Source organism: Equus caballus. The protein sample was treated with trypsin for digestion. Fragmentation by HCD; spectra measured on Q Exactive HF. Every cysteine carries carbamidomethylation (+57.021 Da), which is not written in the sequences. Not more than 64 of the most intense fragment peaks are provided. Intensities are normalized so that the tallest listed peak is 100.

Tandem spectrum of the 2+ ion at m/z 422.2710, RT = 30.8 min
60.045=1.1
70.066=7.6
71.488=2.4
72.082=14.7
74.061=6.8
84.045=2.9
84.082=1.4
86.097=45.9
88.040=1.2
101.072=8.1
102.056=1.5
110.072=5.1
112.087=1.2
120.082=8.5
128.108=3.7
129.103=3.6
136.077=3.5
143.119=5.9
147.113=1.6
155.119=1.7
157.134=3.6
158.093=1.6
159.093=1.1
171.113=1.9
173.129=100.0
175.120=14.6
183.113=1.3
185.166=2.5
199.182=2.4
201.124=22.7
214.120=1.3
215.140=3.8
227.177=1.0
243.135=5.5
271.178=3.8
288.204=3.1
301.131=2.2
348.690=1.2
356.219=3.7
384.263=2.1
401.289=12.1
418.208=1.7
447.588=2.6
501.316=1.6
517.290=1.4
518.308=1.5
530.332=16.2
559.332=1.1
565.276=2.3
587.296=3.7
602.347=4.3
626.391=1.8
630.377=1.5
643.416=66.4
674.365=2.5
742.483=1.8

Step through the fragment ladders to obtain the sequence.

Precursor neutral mass is 842.527 Da (m/z 422.2710, charge state 2+).

y series | from C-terminus | start H2O + H+ (19.018):
y1 175.120: +156.102 = R
y2 288.204: +113.084 = L/I
y3 401.289: +113.085 = L/I
y4 530.332: +129.043 = E
y5 643.416: +113.084 = L/I
y6 742.483: +99.067 = V
Between the last y ion and the whole peptide (MH+): 101.05 = T

So the match is TVLELIR, and its mass works out to 842.523 Da. Telling L from I takes more than these masses.

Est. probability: 99%
Fragment ions: immonium V 72.082, a1 74.061, immonium E-H2O 84.045, immonium L/I 86.097, immonium E 102.056, immonium R-NH3 112.087, y1-NH3 158.093, a2 173.129, y1 175.120, b2-H2O 183.113, internal LI-CO 199.182, b2 201.124, internal LE-CO 215.140, internal LI 227.177, internal LE 243.135, y2-NH3 271.178, y2 288.204, internal LEL 356.219, y3-NH3 384.263, y3 401.289, y4 530.332, y5-NH3 626.391, y5 643.416, y6 742.483